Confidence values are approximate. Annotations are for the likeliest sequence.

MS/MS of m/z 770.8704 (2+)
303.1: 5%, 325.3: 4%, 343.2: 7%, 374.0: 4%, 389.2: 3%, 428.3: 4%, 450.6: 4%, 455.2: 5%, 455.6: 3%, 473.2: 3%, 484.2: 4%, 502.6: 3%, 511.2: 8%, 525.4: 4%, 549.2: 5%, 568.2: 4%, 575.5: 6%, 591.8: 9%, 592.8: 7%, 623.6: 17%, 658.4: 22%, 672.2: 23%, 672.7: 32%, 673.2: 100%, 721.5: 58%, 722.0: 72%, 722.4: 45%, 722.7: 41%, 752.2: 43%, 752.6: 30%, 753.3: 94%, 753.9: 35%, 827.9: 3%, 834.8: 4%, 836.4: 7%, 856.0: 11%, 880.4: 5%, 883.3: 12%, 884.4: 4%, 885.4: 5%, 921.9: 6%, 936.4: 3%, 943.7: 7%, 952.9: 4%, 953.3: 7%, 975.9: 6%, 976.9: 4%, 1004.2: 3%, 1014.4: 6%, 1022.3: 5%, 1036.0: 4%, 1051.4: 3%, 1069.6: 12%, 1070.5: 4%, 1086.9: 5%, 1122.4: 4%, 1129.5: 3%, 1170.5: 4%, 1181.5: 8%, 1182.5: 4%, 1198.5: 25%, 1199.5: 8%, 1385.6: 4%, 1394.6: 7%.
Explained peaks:
| m/z | ion |
|---|---|
| 1198.5 | b12 |
| 658.4 | y6 |
| 1069.6 | b11 |
| 883.3 | b9 |
| 1181.5 | b12-NH3 |
| 1199.5 | b12 isotope |
| 1394.6 | b14 |
| 343.2 | y3 |
| 884.4 | b9 isotope |
| 1182.5 | b12-NH3 isotope |
| 325.3 | y3-H2O |
| 1070.5 | b11 isotope |
| 1170.5 | a12 |
| 1051.4 | b11-H2O |
Top hit: RPNSAAGNDGEEPVK
Reliability: 90%
Mods: none; Theoretical neutral mass: 1539.7277 Da; Precursor error: -1.0 ppm; Intensity explained: 14%; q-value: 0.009; Protein match: Nucleolar protein 6 (NOP6, Q07623); Protein's organism: Saccharomyces cerevisiae

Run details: The sample is from Saccharomyces cerevisiae. The sample: material: Rad3-protein A immunoprecipitate (TFIIH) from whole-cell extract; medium: CSM minus leucine; extract: IgG pull-down, TEV elution, trypsin digest. Proteins were cut into peptides with trypsin. Instrument of acquisition: Orbitrap Eclipse. The fragment scans are low resolution (about ±0.5 m/z).